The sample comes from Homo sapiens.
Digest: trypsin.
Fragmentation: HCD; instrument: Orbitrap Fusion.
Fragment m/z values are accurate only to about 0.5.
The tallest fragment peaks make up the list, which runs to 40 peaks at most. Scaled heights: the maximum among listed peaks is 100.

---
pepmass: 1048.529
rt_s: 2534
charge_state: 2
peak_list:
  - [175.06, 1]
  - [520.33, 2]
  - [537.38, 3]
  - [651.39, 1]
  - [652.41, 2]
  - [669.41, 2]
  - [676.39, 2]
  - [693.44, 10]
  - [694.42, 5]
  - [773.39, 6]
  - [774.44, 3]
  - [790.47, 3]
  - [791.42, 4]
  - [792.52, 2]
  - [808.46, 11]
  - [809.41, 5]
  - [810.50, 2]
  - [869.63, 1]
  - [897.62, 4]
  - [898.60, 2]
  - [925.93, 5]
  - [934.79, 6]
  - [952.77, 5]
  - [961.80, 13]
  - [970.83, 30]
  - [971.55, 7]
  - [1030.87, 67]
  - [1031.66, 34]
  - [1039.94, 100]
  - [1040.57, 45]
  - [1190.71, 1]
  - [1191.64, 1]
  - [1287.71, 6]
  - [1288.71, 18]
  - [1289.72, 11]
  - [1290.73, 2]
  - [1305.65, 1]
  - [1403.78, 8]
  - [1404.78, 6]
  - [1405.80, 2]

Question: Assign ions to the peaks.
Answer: 537.38: y(4), 693.44: y(5) +R, 808.46: y(6) +D, 934.79: y(15)^2+, 669.41: b(6), 897.62: b(8) +VE, 1288.71: b(11) +YLD, 1403.78: b(12) +D, 961.80: b(16)^2+, 520.33: y(4)-NH3, 676.39: y(5)-NH3, 790.47: y(6)-H2O, 791.42: y(6)-NH3, 651.39: b(6)-H2O, 652.41: b(6)-NH3, 1039.94: prec-H2O^2+, 694.42: y(5) M+1, 809.41: y(6) M+1, 898.60: b(8) M+1, 1289.72: b(11) M+1, 1404.78: b(12) M+1

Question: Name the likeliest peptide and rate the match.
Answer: VEGNLRVEYLDDRNTFR
Probability: 0.99

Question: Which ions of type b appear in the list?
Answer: b6, b8, b11, b12 and b16.

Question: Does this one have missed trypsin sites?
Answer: Yes; the enzyme missed 2, after R6 and R13.

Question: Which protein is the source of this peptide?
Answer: Cellular tumor antigen p53 (TP53, P04637), residues 197 to 213.